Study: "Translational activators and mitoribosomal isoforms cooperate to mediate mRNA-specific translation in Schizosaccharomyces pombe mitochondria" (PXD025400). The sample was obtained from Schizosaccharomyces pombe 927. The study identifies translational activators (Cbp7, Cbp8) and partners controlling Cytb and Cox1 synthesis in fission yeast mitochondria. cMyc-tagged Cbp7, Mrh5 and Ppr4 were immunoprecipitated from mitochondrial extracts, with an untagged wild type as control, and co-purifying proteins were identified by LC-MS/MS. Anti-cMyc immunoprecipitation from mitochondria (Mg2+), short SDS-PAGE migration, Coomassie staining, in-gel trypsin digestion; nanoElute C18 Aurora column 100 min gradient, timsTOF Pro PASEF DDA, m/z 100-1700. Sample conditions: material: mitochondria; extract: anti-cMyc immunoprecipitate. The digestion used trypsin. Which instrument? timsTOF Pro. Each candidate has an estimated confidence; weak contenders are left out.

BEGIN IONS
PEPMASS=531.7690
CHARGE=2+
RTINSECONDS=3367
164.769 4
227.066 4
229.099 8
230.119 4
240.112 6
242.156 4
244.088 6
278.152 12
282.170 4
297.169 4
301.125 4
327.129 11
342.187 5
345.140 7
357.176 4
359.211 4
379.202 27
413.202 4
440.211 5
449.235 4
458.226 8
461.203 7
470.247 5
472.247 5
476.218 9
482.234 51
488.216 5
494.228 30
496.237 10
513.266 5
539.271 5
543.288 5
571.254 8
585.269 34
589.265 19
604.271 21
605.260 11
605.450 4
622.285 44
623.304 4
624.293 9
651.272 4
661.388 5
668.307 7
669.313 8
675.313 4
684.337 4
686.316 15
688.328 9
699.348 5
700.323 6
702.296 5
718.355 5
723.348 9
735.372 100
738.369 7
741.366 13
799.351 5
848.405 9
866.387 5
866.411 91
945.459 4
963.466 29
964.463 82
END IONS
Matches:
* VPMLQDTMK: very high
Modifications: none; Share of listed intensity explained: 63%; Bond coverage: 7 of 8; Source protein: Alpha-1,2-galactosyltransferase (gma12, Q09174); Position in protein: 164-172; Taxon: Schizosaccharomyces pombe; Neutral mass: 1061.523 Da; Stretches of unproven order: M8-K9
Peak labels: 229.099 = int(PM) | 278.152 = y2 | 327.129 = int(QDT-H2O) | 342.187 = int(PML) | 345.140 = int(QDT) | 357.176 = int(LQD) | 379.202 = y3 | 458.226 = int(LQDT) | 470.247 = int(PMLQ) | 476.218 = y4-H2O | 482.234 = y8++ | 488.216 = int(MLQD) | 494.228 = y4 | 585.269 = int(PMLQD) | 604.271 = y5-H2O | 605.260 = y5-NH3 | 622.285 = y5 | 684.337 = b6 | 686.316 = int(PMLQDT) | 735.372 = y6 | 848.405 = y7-H2O | 866.411 = y7 | 945.459 = y8-H2O | 963.466 = y8